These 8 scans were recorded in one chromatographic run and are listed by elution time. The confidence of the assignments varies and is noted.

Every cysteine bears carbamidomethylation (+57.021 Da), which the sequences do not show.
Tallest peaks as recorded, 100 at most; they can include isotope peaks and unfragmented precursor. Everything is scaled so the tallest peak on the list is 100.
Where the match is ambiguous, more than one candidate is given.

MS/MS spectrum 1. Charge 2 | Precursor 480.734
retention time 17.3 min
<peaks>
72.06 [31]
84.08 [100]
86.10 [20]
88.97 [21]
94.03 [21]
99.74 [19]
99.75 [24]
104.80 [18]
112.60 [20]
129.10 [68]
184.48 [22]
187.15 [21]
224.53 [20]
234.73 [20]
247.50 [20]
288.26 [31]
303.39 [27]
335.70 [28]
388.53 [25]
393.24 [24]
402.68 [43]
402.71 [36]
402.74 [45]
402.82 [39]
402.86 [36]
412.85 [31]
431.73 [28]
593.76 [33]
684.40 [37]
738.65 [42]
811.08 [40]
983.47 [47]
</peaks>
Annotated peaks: none
Top hit: unidentified

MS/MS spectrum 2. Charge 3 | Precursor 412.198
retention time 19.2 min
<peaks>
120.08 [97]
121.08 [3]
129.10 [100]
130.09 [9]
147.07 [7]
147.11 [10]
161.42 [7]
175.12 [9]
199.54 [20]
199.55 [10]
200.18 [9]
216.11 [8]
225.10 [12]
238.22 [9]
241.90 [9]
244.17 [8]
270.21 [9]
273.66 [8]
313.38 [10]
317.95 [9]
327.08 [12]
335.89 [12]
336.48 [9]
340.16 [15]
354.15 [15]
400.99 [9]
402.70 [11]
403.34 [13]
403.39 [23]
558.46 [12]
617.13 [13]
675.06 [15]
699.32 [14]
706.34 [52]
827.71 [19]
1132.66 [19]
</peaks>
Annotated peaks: none
Top hit: not identified

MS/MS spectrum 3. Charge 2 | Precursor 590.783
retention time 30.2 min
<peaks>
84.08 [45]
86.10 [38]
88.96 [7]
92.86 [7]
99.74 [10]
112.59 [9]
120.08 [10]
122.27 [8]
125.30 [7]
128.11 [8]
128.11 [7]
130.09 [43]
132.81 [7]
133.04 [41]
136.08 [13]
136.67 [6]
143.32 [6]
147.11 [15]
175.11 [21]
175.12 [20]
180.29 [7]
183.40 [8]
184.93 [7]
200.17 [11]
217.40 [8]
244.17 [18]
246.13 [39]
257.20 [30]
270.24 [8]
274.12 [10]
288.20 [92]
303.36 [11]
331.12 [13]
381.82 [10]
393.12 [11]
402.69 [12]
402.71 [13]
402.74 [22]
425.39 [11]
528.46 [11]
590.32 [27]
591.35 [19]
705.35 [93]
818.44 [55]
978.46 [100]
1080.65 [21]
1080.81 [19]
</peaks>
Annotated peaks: 175.12 = y1, 288.20 = y2, 705.35 = y6, 818.44 = y7, 978.46 = y8, 175.11 = a2, 246.13 = internal CL-CO, 274.12 = internal CL, 86.10 = imm(L/I), 133.04 = imm(C(cam))
Top hit: TTCLNSTDIR [85%]; anything else [15%]
Matched intensity: 50%
Protein: SWI/SNF complex-related (A0A3Q0KQ42)
Species: Schistosoma mansoni

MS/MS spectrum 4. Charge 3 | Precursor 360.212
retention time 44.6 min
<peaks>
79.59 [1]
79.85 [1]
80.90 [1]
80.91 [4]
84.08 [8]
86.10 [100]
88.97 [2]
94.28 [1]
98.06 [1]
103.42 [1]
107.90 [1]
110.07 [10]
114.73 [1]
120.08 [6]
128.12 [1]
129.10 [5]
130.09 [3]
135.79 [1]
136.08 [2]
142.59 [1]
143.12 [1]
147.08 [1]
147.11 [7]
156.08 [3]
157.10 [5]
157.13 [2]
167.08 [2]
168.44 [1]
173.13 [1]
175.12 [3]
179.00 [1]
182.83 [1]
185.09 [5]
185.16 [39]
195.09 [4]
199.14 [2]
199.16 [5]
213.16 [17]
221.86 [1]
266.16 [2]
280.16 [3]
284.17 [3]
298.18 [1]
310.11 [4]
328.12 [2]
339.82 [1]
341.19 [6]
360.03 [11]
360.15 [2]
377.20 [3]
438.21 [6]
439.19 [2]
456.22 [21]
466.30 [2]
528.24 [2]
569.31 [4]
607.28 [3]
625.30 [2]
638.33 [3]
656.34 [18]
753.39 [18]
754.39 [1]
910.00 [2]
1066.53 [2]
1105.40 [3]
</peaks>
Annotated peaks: none
Top hit: unassigned

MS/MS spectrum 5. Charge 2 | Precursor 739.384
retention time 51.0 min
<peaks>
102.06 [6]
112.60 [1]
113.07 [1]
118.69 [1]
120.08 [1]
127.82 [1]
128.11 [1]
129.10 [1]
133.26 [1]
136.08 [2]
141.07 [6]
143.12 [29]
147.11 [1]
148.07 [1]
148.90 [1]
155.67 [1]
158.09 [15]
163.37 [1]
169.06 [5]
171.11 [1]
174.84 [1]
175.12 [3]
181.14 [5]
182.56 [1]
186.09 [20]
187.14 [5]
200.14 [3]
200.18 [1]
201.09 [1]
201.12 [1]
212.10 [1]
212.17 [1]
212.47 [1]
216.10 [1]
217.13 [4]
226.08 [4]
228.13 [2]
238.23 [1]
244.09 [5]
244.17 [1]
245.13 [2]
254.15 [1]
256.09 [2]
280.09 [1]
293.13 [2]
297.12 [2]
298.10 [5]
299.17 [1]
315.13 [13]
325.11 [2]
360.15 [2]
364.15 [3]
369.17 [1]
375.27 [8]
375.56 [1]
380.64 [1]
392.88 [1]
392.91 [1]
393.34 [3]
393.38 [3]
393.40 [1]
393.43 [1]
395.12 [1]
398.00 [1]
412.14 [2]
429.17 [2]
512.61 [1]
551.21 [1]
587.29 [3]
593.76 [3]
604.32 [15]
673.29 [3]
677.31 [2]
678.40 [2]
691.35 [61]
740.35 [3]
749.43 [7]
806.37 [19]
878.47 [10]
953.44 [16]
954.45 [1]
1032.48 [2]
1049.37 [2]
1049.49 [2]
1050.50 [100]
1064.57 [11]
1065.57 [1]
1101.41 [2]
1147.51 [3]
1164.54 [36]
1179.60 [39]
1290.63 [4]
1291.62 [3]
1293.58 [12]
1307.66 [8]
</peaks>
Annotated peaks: none
Top hit: no peptide assigned

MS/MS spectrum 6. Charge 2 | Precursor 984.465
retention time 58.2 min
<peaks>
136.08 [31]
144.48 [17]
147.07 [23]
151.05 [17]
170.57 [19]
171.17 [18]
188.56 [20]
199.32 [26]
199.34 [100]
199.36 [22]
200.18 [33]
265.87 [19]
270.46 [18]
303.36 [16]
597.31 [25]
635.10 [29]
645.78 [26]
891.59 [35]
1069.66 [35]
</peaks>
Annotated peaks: none
Top hit: unassigned

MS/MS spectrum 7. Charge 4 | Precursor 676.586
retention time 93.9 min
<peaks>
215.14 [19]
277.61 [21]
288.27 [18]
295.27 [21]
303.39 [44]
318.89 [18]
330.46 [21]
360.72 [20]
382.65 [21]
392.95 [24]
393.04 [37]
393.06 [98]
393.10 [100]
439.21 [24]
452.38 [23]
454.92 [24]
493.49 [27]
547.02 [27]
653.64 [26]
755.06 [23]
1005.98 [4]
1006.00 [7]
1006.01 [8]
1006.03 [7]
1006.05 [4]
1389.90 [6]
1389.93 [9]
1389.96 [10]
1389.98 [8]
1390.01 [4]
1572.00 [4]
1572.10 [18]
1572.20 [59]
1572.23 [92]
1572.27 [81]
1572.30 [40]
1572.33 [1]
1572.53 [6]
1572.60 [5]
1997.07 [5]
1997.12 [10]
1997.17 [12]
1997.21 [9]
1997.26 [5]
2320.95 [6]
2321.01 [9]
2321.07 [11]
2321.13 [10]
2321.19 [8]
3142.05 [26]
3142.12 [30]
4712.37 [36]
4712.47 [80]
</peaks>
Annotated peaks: none
Top hit: no confident match

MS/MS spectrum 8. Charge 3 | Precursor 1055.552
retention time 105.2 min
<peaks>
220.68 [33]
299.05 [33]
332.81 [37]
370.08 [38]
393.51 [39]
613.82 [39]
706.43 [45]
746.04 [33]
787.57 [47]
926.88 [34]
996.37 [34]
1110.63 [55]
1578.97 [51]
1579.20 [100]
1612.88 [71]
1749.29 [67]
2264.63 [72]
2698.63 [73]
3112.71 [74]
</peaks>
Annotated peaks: none
Top hit: none found

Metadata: Species: Schistosoma mansoni. Dissected worm fragments were sonicated, denatured with RapiGest, reduced, alkylated and trypsin-digested; 700 ng of peptides per run were separated over a 90 min gradient on a Q Exactive HF in positive mode with Top16 DDA. Conditions of this sample: material: esophageal fragment of adult worm; time: adult, 45 days after mouse infection. Digestion of the proteins employed trypsin. Source instrument: Q Exactive HF.